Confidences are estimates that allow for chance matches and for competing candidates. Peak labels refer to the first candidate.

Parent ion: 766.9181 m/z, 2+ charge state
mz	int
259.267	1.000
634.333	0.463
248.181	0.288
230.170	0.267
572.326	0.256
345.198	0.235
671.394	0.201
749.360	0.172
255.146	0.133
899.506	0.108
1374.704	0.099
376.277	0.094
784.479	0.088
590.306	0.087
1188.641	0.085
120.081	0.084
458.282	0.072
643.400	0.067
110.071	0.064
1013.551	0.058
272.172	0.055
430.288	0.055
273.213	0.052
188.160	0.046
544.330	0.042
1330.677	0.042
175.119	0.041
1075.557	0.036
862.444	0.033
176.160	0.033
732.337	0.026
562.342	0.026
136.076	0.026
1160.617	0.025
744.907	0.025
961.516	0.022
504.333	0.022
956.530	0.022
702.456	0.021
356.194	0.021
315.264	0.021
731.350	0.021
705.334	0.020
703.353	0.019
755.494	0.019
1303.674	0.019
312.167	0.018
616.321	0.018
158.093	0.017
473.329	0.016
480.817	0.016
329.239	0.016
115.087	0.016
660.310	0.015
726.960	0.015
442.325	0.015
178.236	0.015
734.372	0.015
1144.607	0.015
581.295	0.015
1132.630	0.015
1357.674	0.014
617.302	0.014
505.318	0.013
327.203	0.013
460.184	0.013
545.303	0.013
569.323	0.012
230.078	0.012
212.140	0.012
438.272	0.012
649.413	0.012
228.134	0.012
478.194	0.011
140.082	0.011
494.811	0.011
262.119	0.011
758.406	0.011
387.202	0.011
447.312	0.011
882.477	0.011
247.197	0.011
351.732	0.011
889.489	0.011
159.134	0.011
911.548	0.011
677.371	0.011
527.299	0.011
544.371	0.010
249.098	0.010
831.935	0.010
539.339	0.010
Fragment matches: y1 +R at 175.119 | y2 +P at 272.172 | y6 at 634.333 | y7 +N(deam) at 749.360 | y8 +I at 862.444 | y9 +V at 961.516 | y10 +N at 1075.557 | y11 +I at 1188.641 | b1 +(tmt)-D at 345.198 | b2 +I at 458.282 | b3 +N at 572.326 | b4 +V at 671.394 | b5 +I at 784.479 | b6 +N(deam) at 899.506 | b7 +G at 956.530 | b8 +G at 1013.551 | b9 +F at 1160.617 | y1-NH3 at 158.093 | y2-NH3 at 255.146 | y3-NH3 at 356.194 | y6-H2O at 616.321 | y6-NH3 at 617.302 | y7-H2O at 731.350 | y7-NH3 at 732.337 | b6-NH3 at 882.477 | a2 at 430.288 | a3 at 544.330 | a4 at 643.400 | a9 at 1132.630 | p-NH3++ at 758.406 | internal-IN at 228.134 | internal-N(deam)GG at 230.078 | internal-GGF at 262.119 | internal-INV at 327.203 | imm(F) at 120.081 | whole tag at 230.170
Peptide: (tmt)-DINVIN(deam)GGFTPR - very high, 99%
Molecular formula: C65[13C]4H110N17[15N]O21; Calculated mass: 1531.8197 Da; Error: +1.2 ppm; Matched intensity: 53%; Bonds covered: 11 of 11; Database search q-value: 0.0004; Protein: Uncharacterized protein YjdH (yjdH, O31649); Residues: 80-91

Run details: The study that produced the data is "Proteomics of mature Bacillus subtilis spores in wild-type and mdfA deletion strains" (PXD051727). Organism(s): Bacillus subtilis PY79. Sample details: strain: PY79; material: mature spores; extract: high pH reversed-phase peptide fraction; fraction: 7. Digest: trypsin. For these measurements the instrument was Orbitrap Fusion.